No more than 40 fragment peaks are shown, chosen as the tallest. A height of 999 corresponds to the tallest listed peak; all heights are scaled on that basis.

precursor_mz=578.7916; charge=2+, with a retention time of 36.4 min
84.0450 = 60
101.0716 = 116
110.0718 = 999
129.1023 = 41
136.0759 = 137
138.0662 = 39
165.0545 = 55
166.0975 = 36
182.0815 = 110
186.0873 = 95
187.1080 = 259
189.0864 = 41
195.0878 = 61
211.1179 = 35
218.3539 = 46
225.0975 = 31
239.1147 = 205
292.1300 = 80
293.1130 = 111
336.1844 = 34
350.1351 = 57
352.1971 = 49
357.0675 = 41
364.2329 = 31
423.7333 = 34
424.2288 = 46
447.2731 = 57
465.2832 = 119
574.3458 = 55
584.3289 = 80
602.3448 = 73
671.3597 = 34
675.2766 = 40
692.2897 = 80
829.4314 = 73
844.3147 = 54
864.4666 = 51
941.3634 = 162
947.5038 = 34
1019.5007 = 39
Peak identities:
* 182.0815 = y1 +Y
* 692.2897 = y6
* 1019.5007 = y9 +TIL
* 239.1147 = b2 +HT
* 352.1971 = b3 +I
* 465.2832 = b4 +L
* 602.3448 = b5 +H
* 424.2288 = b8^2+ +STG
* 292.1300 = y2-18
* 293.1130 = y2-17
* 350.1351 = y3-17
* 675.2766 = y6-17
* 447.2731 = b4-18
* 584.3289 = b5-18
* 671.3597 = b6-18
* 336.1844 = b6-18^2+
* 829.4314 = b8-18
* 211.1179 = a2
* 574.3458 = a5
* 186.0873 = int(GQ)
* 189.0864 = int(ST)
* 225.0975 = int(HS)
* 364.2329 = int(ILH)
* 84.0450 = Q-17 immonium
* 101.0716 = Q immonium
* 110.0718 = H immonium
* 136.0759 = Y immonium
Sequence: HTILHSTGQY
Confidence in the match: very high, 99%
PTMs: none
Molecular formula: C51H77N15O16
Calculated monoisotopic mass: 1155.5673 Da
Cleavages seen: 7 of 9
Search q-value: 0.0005
Source protein: Nuclear pore complex protein Nup107 (NUP107, P57740)
Protein positions: 862-871
Measured neutral mass: 1155.569 Da
Residues the ladder does not order: S6-G8

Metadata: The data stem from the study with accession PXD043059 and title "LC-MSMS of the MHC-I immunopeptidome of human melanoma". Source organism: Homo sapiens. The sample: extract: MHC class I immunoprecipitated peptides. The spectra come from peptides that were not subjected to protease digestion. MS instrument: orbitrap.